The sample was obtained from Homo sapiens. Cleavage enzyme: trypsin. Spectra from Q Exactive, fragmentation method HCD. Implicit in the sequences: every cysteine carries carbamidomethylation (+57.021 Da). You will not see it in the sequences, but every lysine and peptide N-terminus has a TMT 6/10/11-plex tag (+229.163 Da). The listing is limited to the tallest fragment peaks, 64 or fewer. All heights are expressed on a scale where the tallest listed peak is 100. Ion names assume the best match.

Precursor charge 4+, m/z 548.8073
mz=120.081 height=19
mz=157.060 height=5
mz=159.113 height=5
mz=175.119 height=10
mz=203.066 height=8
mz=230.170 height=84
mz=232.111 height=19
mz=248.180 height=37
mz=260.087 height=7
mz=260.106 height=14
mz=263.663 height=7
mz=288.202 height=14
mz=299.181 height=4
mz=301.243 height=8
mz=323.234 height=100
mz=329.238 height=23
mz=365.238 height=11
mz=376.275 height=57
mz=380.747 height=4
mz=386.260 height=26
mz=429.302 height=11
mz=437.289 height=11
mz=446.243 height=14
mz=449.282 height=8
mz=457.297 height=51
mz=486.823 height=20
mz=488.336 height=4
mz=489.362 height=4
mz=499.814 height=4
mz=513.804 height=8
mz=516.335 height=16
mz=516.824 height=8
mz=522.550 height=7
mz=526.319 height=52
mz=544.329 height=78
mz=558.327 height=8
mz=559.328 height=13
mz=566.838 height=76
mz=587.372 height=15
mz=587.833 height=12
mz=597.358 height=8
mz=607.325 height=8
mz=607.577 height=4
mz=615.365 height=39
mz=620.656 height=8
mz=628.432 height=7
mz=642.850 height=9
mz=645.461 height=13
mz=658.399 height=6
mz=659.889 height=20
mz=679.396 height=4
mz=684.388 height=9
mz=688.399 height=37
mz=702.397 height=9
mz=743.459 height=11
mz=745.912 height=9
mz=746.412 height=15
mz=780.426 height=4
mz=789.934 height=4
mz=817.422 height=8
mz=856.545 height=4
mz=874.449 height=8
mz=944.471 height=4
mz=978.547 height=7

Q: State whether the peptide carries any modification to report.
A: Negative.

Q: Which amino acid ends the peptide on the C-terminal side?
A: It is lysine (K).

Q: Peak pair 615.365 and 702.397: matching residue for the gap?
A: It works out to 87.032, which fits serine (S) (residue mass 87.032).

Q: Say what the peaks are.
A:
203.066,SD internal
230.170,cleaved tag
232.111,VC-CO internal
260.087,SDG internal
260.106,VC internal
301.243,a1
323.234,y3++
329.238,b1
376.275,y1
380.747,y4++
386.260,b2
429.302,a3
437.289,y5++
457.297,b3
486.823,y6++
516.335,a4
526.319,b4-H2O
544.329,b4
558.327,y7-NH3++
566.838,y7++
587.372,a5
597.358,b5-H2O
615.365,b5
628.432,y3-NH3
645.461,y3
659.889,y9++
679.396,y10-H2O++
684.388,b6-H2O
688.399,y10++
702.397,b6
743.459,y4-NH3
745.912,y11++
746.412,y11++ 13C
780.426,y12-H2O++
817.422,b7
856.545,y5-NH3
874.449,b8

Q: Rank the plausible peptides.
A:
1) VGASASDGSVCVLDLRK (99%)